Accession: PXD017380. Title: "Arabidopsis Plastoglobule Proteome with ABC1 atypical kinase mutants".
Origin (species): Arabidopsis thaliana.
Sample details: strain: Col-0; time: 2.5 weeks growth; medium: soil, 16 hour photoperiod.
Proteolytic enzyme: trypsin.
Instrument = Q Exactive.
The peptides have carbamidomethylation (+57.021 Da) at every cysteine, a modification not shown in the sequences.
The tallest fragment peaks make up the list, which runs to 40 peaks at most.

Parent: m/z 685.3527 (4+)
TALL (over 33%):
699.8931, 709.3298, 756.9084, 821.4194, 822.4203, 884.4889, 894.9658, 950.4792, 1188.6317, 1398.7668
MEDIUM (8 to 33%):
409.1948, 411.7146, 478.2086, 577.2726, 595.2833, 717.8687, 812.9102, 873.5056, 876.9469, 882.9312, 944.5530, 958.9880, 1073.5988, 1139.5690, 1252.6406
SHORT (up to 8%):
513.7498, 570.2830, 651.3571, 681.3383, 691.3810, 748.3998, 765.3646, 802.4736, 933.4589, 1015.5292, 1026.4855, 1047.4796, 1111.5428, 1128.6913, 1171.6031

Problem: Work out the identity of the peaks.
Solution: 944.5530 is y8+, 1073.5988 is y9+ +E, 1188.6317 is y10+ +D, 651.3571 is y11++ +L, 1398.7668 is y12+ +P, 699.8931 is y12++, 756.9084 is y13++ +N, 821.4194 is y14++ +E, 894.9658 is y15++ +F, 958.9880 is y16++ +Q, 1015.5292 is y17++ +L, 748.3998 is y19+++ +VN, 595.2833 is b6+, 709.3298 is b7+ +N, 822.4203 is b8+ +L, 411.7146 is b8++, 950.4792 is b9+ +Q, 1171.6031 is y10-NH3+, 691.3810 is y12-NH3++, 812.9102 is y14-NH3++, 478.2086 is b5-H2O+, 577.2726 is b6-H2O+, 933.4589 is b9-NH3+, 681.3383 is a7+

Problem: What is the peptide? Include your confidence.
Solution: AHAESVNLQFENPLDENTAREILK, 99%

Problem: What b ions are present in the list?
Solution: b6, b7, b8 and b9.